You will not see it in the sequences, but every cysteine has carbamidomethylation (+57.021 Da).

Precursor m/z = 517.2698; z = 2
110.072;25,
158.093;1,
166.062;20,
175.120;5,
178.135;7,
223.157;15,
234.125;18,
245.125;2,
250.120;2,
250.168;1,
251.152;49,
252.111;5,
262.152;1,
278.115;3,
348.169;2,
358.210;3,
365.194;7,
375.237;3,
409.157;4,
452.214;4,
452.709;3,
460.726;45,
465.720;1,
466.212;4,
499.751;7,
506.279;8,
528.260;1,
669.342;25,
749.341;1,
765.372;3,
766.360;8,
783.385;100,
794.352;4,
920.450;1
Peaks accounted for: y1+ +R 175.12; y2+ +S 262.15; y3+ +L 375.24; y4+ +M 506.28; y5+ +Y 669.34; y6+ +N 783.39; y7+ +H 920.45; y7++ 460.73; b2+ +LH 251.15; b3+ +N 365.19; b4+ +Y 528.26; y1-NH3+ 158.09; y2-NH3+ 245.13; y3-NH3+ 358.21; y6-H2O+ 765.37; y6-NH3+ 766.36; y7-NH3++ 452.21; b3-NH3+ 348.17; a2+ 223.16; internal NY-CO 250.12; internal HN 252.11; internal NY 278.12; internal NYM 409.16; immonium H 110.07
Putative peptide: LHNYMLSR
P(correct): 0.99
Modifications: none
Monoisotopic mass: 1032.5175 Da
Mass error: +7.3 ppm
Backbone bonds with an ion: 7 of 7
From protein: Chondroitin sulfate synthase 3 (CHSY3, Q70JA7)
Residues: 405-412
Species: Homo sapiens
Observed mass: 1032.525 Da
Order not fixed by the main ion series: none

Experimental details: Species of origin: Homo sapiens. Proteins were cut into peptides with trypsin. Method used for fragmentation: HCD.